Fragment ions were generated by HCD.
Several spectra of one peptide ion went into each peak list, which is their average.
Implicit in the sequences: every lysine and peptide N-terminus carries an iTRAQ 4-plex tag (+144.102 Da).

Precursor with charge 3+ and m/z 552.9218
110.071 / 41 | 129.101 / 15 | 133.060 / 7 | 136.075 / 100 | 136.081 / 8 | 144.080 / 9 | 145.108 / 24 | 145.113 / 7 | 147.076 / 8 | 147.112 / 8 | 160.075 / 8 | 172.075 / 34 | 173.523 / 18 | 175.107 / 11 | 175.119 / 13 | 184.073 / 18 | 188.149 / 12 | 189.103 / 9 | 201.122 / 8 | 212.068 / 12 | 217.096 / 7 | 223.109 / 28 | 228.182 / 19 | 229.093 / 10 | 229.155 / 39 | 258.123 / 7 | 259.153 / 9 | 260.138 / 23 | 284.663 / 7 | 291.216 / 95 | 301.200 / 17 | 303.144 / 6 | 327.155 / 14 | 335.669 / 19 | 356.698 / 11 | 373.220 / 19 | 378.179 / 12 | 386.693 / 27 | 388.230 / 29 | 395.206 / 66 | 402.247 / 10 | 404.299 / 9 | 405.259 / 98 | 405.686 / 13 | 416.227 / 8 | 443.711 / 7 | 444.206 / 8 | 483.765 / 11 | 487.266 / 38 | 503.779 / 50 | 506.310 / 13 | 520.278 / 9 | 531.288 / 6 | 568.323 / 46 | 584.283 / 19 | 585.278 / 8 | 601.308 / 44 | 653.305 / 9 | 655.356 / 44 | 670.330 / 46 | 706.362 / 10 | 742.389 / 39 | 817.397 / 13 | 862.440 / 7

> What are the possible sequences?
DLNNS(ph)FSSYNK
Conf.: very strong
Competing matches: n/a

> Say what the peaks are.
136.08 [Y immonium]; 145.11 [whole tag]; 229.09 [int. NN]; 260.14 [b1]; 284.66 [y3(2+)]; 291.22 [y1]; 373.22 [b2]; 388.23 [y2-NH3]; 405.26 [y2]; 487.27 [b3]; 568.32 [y3]; 584.28 [b4-NH3]; 585.28 [b4-NH3+i]; 601.31 [b4]; 655.36 [y4]; 670.33 [b5-H3PO4]; 742.39 [y5]; 817.40 [b6-H3PO4]

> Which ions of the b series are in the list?
b1, b2, b3 and b4.

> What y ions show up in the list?
y1, y2, y3, y4 and y5.

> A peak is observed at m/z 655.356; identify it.
The ion at m/z 655.356 is y4, corresponding to the last 4 residues (SYNK), charge 1+.